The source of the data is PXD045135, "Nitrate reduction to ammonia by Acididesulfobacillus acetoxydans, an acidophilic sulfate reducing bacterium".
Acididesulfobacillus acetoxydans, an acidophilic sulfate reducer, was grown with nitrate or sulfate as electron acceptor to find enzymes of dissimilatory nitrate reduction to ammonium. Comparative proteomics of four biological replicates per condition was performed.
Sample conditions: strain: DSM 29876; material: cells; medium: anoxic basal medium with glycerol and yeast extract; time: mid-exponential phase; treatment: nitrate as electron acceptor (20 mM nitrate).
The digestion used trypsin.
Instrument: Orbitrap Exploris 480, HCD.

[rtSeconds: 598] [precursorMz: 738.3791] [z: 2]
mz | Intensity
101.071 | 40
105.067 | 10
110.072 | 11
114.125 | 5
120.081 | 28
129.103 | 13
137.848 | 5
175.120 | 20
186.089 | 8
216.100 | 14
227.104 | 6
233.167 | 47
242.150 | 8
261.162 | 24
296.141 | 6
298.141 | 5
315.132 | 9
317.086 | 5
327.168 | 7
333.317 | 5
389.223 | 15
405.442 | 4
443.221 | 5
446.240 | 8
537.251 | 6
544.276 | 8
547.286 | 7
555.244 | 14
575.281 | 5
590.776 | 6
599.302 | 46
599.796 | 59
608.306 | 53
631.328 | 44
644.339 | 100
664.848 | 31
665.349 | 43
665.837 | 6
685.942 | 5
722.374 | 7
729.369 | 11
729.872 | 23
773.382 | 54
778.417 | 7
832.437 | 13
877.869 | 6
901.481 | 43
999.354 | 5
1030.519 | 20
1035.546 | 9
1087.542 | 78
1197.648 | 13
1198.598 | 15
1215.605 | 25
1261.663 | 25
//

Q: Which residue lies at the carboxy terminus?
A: R, arginine.

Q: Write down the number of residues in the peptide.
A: Residue count: 13.

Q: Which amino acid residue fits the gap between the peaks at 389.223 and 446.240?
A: The gap comes to 57.017. The residue that fits is glycine (G), residue mass 57.021.

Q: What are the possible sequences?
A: FLQGEKEPTAAER
Conf.: 99%

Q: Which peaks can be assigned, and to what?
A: y6+ = 644.339 | y10+ = 1087.542 | y11-NH3++ = 599.796 | y7+ = 773.382 | y11++ = 608.306 | a2+ = 233.167 | y11-H2O++ = 599.302 | y8+ = 901.481 | y12++ M+1 = 665.349 | immonium Q = 101.071 | y12++ = 664.848 | immonium F = 120.081 | y11+ = 1215.605 | b2+ = 261.162 | precursor-NH3++ = 729.872 | b9+ = 1030.519 | y1+ = 175.120 | b3+ = 389.223 | precursor-H2O++ = 729.369 | internal QGE = 315.132 | b4+ = 446.240 | y10++ = 544.276 | internal QG = 186.089 | internal LQ = 242.150 | y5+ = 547.286 | internal EP = 227.104 | b5+ = 575.281

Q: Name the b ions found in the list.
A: b2, b3, b4, b5 and b9.

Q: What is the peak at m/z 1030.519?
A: Peak m/z 1030.519 -> b9+: the first 9 residues (FLQGEKEPT), charge 1+.